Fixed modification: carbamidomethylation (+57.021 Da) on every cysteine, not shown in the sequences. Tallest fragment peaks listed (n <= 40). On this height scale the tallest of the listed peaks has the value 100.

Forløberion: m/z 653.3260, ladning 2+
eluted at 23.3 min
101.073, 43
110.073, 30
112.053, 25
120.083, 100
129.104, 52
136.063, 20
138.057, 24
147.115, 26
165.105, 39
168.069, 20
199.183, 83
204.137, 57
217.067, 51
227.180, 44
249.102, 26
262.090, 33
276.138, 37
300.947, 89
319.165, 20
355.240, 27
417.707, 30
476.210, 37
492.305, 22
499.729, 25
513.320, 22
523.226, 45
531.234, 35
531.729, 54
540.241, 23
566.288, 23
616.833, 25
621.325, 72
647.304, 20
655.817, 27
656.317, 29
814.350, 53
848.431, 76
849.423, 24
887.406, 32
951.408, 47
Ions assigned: immonium Q at 101.07, immonium H at 110.07, y1-H2O at 129.10, y1 at 147.12, a2 at 199.18, y2 at 204.14, b2 at 227.18, y3 at 319.17, b3 at 355.24, y8^2+ at 476.21, b4 at 492.31, y5 at 523.23, y9-H2O^2+ at 531.23, y9-NH3^2+ at 531.73, y9^2+ at 540.24, prec-CH4SO^2+ at 621.33, y7 at 814.35, y8 at 951.41
Possible sequences:
1. IIQHYQGM[+15.9949]DGK [near certain, 99%]
Theoretical neutral mass: 1304.6183 Da; Intensity explained: 49%; Cleavages seen: 7 of 10; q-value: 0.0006; Source protein: Glutamine--fructose-6-phosphate aminotransferase [isomerizing] (glmS, A0AAW9JYT9); Position in protein: 268-278; Precursor neutral mass: 1304.637 Da; Order not fixed by the main ion series: Y5-Q6, G7-M8

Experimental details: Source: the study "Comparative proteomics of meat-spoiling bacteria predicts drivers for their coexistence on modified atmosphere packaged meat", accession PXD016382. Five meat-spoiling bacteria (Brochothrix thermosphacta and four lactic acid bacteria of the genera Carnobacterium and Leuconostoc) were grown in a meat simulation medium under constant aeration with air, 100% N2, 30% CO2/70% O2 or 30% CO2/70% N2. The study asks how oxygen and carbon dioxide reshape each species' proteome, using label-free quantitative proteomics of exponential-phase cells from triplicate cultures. The sample: material: bacterial cells; medium: meat simulation medium; time: exponential growth phase. The peptides result from digestion with trypsin. Mass spectrometer: Q Exactive HF-X. Fragmentation method: HCD.